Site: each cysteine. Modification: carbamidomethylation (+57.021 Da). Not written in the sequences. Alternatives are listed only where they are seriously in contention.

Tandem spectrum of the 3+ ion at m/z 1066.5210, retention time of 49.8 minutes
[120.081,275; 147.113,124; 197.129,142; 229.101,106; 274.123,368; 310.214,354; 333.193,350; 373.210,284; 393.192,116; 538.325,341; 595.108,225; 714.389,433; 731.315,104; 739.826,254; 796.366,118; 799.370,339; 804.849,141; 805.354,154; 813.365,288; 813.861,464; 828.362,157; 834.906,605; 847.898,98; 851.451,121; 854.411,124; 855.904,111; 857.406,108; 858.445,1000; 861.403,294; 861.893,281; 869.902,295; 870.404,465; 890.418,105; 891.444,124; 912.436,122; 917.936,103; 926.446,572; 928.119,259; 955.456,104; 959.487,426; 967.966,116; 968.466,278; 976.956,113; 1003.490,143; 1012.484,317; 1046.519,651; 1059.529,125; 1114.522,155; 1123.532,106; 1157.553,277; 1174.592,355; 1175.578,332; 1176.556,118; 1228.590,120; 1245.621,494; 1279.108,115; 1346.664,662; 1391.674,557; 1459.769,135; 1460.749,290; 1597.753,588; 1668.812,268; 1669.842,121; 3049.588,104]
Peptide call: FDGN(deam)KQHFFNQNFLLTAQSTPNNTVWK
Probability correct: 55%
Lower-ranked matches: FDGNKQ(deam)HFFNQNFLLTAQSTPNNTVWK 30%
These differ only in where the modification sits.
Protein: NTF2-related export protein 2 (NXT2, Q9NPJ8)
Position in protein: 102-128
Protein's organism: Homo sapiens
Neutral mass: 3196.541 Da
Explained peaks for the leading candidate:
147.11 → y1
333.19 → y2
858.45 → y7
959.49 → y8
1046.52 → y9
1174.59 → y10
1245.62 → y11
1346.66 → y12
1459.77 → y13
828.36 → b7
739.83 → b12^2
813.37 → b13^2
869.90 → b14^2
926.45 → b15^2
976.96 → b16^2
1012.48 → b17^2
1157.55 → y10-17
1228.59 → y11-17
851.45 → y15-18^2
731.32 → b12-17^2
804.85 → b13-17^2
861.40 → b14-17^2
917.94 → b15-17^2
967.97 → b16-18^2
968.47 → b16-17^2
1003.49 → b17-18^2
120.08 → imm. F
805.35 → b13-17^2 13C
813.86 → b13^2 13C
870.40 → b14^2 13C

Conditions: The sample analysed here came from Homo sapiens. Enzymatic digestion was performed using trypsin. Fragmentation | HCD.